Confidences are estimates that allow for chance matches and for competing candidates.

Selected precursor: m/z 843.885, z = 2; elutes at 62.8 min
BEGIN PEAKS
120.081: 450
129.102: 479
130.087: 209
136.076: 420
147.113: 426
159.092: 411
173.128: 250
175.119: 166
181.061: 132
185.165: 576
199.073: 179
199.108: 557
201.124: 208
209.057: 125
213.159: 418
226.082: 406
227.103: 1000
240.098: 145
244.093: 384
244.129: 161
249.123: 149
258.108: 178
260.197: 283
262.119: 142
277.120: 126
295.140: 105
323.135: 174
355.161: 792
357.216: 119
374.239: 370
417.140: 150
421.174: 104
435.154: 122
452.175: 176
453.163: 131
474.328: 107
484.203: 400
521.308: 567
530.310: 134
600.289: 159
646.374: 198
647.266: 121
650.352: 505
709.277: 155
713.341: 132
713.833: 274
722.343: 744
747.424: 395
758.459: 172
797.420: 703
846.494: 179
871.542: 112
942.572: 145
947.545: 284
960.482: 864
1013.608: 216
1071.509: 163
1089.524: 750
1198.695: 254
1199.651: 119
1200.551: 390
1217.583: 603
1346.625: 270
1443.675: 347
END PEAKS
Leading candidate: ENPEQEYFEFNLK
Confidence: secure, 99%
Chemical formula: C77H107N17O26 | Monoisotopic mass: 1685.7573 Da | Share of listed intensity explained: 73% | Backbone bonds with an ion: 11 of 12 | Neutral mass: 1685.755 Da
Fragment ions:
BEGIN PEAKS
120.081: 450 = F immonium
129.102: 479 = y(1)-H2O
130.087: 209 = y(1)-NH3
136.076: 420 = Y immonium
147.113: 426 = y(1)
159.092: 411 = unassigned
173.128: 250 = unassigned
175.119: 166 = unassigned
181.061: 132 = unassigned
185.165: 576 = unassigned
199.073: 179 = unassigned
199.108: 557 = int PE-CO
201.124: 208 = unassigned
209.057: 125 = unassigned
213.159: 418 = unassigned
226.082: 406 = b(2)-H2O
227.103: 1000 = int PE
240.098: 145 = int EQ-H2O
244.093: 384 = b(2)
244.129: 161 = unassigned
249.123: 149 = int FE-CO
258.108: 178 = int EQ
260.197: 283 = y(2)
262.119: 142 = int FN
277.120: 126 = int FE
295.140: 105 = unassigned
323.135: 174 = b(3)-H2O
355.161: 792 = int PEQ
357.216: 119 = y(3)-NH3
374.239: 370 = y(3)
417.140: 150 = unassigned
421.174: 104 = int QEY
435.154: 122 = unassigned
452.175: 176 = b(4)-H2O
453.163: 131 = b(4)-NH3
474.328: 107 = unassigned
484.203: 400 = int PEQE
521.308: 567 = y(4)
530.310: 134 = unassigned
600.289: 159 = y(9)-H2O++
646.374: 198 = unassigned
647.266: 121 = int PEQEY
650.352: 505 = y(5)
709.277: 155 = b(6)-H2O
713.341: 132 = y(11)-H2O++
713.833: 274 = y(11)-NH3++
722.343: 744 = y(11)++
747.424: 395 = unassigned
758.459: 172 = unassigned
797.420: 703 = y(6)
846.494: 179 = unassigned
871.542: 112 = unassigned
942.572: 145 = unassigned
947.545: 284 = unassigned
960.482: 864 = y(7)
1013.608: 216 = unassigned
1071.509: 163 = y(8)-H2O
1089.524: 750 = y(8)
1198.695: 254 = unassigned
1199.651: 119 = unassigned
1200.551: 390 = y(9)-NH3
1217.583: 603 = y(9)
1346.625: 270 = y(10)
1443.675: 347 = y(11)
END PEAKS
Probably co-isolated: LVFTSVKPMNDTSYTVTGDLTIK/3 at m/z 844.11, with b(2) 213.159, y(4) 474.328, y(6) 646.374, y(7) 747.424, y(8) 846.494, y(9) 947.545

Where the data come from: This one is from Maribacter sp. MAR_2009_72. Sample conditions: strain: MAR_2009_72 (DSM 29384); material: cells; medium: HaHa_100V with 0.3 g/L casamino acids; treatment: galactose; dose: 2 g/L; time: harvest at OD600 0.25. Cleaved with trypsin. Fragment spectra were generated by HCD and measured on Q Exactive HF.